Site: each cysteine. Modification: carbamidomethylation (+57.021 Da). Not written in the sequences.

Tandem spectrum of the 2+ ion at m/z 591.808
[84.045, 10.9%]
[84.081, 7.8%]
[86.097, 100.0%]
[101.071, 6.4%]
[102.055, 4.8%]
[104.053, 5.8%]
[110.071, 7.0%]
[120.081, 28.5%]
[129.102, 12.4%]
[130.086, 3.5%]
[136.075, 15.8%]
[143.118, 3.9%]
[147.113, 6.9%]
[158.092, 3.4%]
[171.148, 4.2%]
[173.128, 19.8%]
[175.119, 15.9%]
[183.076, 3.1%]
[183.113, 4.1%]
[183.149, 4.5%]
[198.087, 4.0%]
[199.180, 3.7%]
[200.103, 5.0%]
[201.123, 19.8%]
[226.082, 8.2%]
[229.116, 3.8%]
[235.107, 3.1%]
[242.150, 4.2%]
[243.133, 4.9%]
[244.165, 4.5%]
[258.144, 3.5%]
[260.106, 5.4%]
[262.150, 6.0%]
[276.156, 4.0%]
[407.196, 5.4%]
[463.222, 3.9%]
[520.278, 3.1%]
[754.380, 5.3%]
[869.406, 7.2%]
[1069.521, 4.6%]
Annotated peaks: Imm-L/I at 86.10, a2 at 173.13, b2 at 201.12, Imm-Y at 136.08, y1-H2O at 129.10, Imm-E-H2O at 84.05, Imm-K-NH3 at 84.08, y7 at 869.41, y1 at 147.11, Imm-M at 104.05, y3 at 407.20, y6 at 754.38, Imm-E at 102.06, y9 at 1069.52, b2-H2O at 183.11, y2 at 276.16, internal-IDYA at 463.22, y2-H2O at 258.14, y1-NH3 at 130.09, y4 at 520.28, internal-YA at 235.11
Proposed sequence: ISIDYALMEK
Estimated confidence: very high
PTMs: none
Calculated mass: 1181.6002 Da
Backbone bonds with an ion: 8 of 9
Order not shown by the fragments: Y5-A6

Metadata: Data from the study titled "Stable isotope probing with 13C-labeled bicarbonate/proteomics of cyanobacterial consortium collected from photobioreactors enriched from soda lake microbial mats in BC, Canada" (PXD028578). Protease used: trypsin. Peptides were fragmented with HCD and the spectra were recorded on Q Exactive.